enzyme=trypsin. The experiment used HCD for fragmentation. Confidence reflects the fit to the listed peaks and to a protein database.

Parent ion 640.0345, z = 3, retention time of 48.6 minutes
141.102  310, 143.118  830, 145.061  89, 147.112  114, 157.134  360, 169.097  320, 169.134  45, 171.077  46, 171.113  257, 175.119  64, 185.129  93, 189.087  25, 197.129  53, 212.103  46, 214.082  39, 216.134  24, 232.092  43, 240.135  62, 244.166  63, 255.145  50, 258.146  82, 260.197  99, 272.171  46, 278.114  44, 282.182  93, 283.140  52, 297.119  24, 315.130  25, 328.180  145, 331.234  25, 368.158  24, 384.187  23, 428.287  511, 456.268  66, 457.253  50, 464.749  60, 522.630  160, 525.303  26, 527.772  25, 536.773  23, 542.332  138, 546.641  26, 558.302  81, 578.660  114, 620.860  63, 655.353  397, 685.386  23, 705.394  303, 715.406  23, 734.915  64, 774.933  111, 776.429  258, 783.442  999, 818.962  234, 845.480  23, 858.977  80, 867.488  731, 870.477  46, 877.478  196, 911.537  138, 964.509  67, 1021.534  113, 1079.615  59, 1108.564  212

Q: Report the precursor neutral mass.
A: The neutral mass is 1917.082 Da, from (m/z − 1.00728) × 3.

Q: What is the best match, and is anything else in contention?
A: ALPAPVERTISKPTGQPR
Confidence in the match: 0.99

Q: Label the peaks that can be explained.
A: PA-CO internal 141.102, a2 157.134, PA internal 169.097, PV-CO internal 169.134, y1 175.119, b2 185.129, PV internal 197.129, SK internal 216.134, y2-NH3 255.145, y2 272.171, b3 282.182, GQP internal 283.140, y6 2+ 328.180, PTGQ internal 384.187, y4 457.253, y5 558.302, y16 3+ 578.660, y11 2+ 620.860, y6 655.353, y12 2+ 685.386, y13 2+ 734.915, y14-NH3 2+ 774.933, y7 783.442, y15 2+ 818.962, y16-NH3 2+ 858.977, y16 2+ 867.488, y8 870.477